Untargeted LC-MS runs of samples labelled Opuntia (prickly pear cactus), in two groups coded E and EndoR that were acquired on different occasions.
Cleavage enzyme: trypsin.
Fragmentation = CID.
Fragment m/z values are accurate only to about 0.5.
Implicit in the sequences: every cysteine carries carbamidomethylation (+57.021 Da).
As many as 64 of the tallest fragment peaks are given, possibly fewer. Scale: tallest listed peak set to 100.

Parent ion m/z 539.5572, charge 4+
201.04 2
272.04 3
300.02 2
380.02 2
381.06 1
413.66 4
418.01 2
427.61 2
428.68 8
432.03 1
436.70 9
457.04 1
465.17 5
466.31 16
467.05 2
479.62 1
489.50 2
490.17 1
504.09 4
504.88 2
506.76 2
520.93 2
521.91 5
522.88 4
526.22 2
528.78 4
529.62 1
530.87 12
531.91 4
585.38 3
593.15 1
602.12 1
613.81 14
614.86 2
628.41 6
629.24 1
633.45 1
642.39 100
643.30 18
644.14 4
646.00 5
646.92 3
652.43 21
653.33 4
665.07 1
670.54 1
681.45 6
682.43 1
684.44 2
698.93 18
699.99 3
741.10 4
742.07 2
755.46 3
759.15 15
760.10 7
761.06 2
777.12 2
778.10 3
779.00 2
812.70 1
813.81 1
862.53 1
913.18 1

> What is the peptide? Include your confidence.
LSACVDLLGGLVHGVIGHPLK (high)

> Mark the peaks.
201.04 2 n/a
272.04 3 b3
300.02 2 n/a
380.02 2 n/a
381.06 1 n/a
413.66 4 n/a
418.01 2 n/a
427.61 2 n/a
428.68 8 n/a
432.03 1 n/a
436.70 9 b8²⁺
457.04 1 n/a
465.17 5 n/a
466.31 16 y14³⁺
467.05 2 n/a
479.62 1 n/a
489.50 2 n/a
490.17 1 n/a
504.09 4 n/a
504.88 2 n/a
506.76 2 n/a
520.93 2 n/a
521.91 5 n/a
522.88 4 n/a
526.22 2 n/a
528.78 4 y10²⁺
529.62 1 n/a
530.87 12 b5
531.91 4 b5 iso1
585.38 3 y11²⁺
593.15 1 n/a
602.12 1 n/a
613.81 14 y12²⁺
614.86 2 n/a
628.41 6 n/a
629.24 1 n/a
633.45 1 n/a
642.39 100 y13²⁺
643.30 18 n/a
644.14 4 n/a
646.00 5 b6
646.92 3 n/a
652.43 21 y19³⁺
653.33 4 n/a
665.07 1 n/a
670.54 1 n/a
681.45 6 n/a
682.43 1 n/a
684.44 2 n/a
698.93 18 y14²⁺
699.99 3 n/a
741.10 4 b7-H2O
742.07 2 b7-H2O iso1
755.46 3 y15²⁺
759.15 15 b7
760.10 7 b7 iso1
761.06 2 n/a
777.12 2 n/a
778.10 3 n/a
779.00 2 n/a
812.70 1 n/a
813.81 1 n/a
862.53 1 n/a
913.18 1 n/a

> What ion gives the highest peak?
The peak at m/z 642.39 is y13²⁺: the last 13 residues (GGLVHGVIGHPLK), charge 2+.

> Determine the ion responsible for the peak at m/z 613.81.
Peak at m/z 613.81, assigned y12²⁺: the last 12 residues (GLVHGVIGHPLK), charge 2+.